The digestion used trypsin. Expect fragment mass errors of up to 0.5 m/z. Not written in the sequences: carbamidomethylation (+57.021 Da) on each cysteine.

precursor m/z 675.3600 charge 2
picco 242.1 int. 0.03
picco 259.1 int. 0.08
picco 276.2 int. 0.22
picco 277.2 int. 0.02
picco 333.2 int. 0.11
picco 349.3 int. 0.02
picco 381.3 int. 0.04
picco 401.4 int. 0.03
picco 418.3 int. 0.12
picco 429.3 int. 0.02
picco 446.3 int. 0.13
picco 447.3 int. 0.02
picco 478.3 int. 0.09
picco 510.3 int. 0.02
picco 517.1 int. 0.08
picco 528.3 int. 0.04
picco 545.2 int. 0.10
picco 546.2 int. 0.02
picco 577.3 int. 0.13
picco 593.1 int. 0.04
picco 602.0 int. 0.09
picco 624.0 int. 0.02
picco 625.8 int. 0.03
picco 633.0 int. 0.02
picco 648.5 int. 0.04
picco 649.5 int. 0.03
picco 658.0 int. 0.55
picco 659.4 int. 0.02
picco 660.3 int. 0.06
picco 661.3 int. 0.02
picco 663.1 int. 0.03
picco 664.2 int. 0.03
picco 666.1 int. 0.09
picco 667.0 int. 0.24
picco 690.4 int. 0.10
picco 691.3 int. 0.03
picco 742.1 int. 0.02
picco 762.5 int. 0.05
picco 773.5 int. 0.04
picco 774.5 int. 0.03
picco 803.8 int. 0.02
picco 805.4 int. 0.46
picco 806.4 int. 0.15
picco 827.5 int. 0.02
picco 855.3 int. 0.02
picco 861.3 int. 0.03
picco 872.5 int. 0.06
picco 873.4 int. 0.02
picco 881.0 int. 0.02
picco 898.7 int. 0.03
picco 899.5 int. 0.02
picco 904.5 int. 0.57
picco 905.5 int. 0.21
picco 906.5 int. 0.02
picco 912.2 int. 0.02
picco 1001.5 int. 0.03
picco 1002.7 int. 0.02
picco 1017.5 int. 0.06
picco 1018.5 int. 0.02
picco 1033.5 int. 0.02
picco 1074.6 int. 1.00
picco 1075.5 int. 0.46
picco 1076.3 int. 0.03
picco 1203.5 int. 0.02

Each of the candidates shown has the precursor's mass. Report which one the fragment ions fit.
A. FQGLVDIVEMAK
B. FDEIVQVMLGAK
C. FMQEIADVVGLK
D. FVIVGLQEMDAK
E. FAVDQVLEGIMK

The answer is FQGLVDIVEMAK, option A. Matched ions (b and y): 18 for A, 3 for B, 4 for C, 6 for D and 7 for E.

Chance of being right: 0.99
Assigned peaks: 259.1: b2-NH3; 276.2: b2; 333.2: b3; 418.3: a4; 429.3: b4-NH3; 446.3: b4; 447.3: b4 13C; 478.3: y4; 528.3: b5-NH3; 545.2: b5; 546.2: b5 13C; 577.3: y5; 602.0: y11^2+; 660.3: b6; 661.3: b6 13C; 666.1: precursor-H2O^2+; 690.4: y6; 691.3: y6 13C; 773.5: b7; 774.5: b7 13C; 805.4: y7; 806.4: y7 13C; 872.5: b8; 873.4: b8 13C; 904.5: y8; 905.5: y8 13C; 1001.5: b9; 1002.7: b9 13C; 1074.6: y10; 1075.5: y10 13C; 1203.5: b11